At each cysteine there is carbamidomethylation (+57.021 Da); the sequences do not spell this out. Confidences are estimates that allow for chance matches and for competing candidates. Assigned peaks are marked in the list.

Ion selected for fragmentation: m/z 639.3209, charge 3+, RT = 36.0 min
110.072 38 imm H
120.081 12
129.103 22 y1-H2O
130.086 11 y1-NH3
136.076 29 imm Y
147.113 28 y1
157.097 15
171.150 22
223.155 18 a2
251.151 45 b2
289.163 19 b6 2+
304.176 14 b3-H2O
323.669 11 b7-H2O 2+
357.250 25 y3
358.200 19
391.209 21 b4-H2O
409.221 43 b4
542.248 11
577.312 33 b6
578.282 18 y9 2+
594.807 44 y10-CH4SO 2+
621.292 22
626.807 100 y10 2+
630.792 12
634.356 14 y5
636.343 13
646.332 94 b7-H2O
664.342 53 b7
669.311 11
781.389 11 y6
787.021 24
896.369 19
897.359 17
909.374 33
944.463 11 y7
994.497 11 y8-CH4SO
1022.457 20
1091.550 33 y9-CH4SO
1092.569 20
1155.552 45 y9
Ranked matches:
* HLASPASPPNYM[+15.9949]YNPIK, near certain
Modifications: oxidation on M12 | Chemical formula: C87H130N22O25S | Theoretical neutral mass: 1914.9298 Da | Cleavages seen: 10 of 16 | Protein: UDP-glucuronic acid decarboxylase 1 (UXS1, Q8NBZ7) | Protein's organism: Homo sapiens | Measured neutral mass: 1914.941 Da | Order taken from the database: H1-L2, A3-S4, P5-A6, P9-N10, Y13-N14, P15-I16

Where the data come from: The sample was taken from Homo sapiens. Fragmentation = HCD.